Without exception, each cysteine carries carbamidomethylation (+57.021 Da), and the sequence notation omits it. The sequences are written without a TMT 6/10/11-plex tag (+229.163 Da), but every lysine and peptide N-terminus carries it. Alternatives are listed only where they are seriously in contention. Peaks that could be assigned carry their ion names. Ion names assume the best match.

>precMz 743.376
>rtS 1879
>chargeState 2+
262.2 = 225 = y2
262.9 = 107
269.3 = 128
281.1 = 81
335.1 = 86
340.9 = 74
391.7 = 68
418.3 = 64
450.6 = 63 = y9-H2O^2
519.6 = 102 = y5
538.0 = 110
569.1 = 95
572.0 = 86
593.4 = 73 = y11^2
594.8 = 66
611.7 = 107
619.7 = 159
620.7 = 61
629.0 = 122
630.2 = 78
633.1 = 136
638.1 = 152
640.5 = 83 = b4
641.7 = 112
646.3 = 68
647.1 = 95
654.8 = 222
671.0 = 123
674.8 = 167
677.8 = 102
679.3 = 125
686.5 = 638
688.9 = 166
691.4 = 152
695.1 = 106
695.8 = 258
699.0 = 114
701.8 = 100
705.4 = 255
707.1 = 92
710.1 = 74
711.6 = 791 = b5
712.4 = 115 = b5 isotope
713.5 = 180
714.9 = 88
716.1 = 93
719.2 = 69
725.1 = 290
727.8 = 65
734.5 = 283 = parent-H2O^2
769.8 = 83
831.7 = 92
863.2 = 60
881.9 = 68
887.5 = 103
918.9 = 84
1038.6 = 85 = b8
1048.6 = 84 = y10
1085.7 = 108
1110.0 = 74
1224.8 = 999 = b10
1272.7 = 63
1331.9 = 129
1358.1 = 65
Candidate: AHMAAQQAADSR
Posterior probability: 99%
Other contenders: n/a
PTMs: only the fixed ones | Elemental formula: C57[13C]4H101N20[15N]O20S | Theoretical neutral mass: 1484.7357 Da | Share of listed intensity explained: 31% | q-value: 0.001 | Source protein: Cell envelope integrity protein TolA (PAPYR_3862, A0ABQ8US02) | Protein's organism: Paratrimastix pyriformis

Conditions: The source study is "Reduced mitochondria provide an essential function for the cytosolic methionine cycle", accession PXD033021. Origin (species): Paratrimastix pyriformis. Experimental condition: material: cells; tmt channels: differential centrifugation subcellular fractions (LOPIT). Cleavage enzyme: trypsin. Instrument and fragmentation method: Orbitrap Fusion, CID. Fragment tolerance: 0.5 m/z.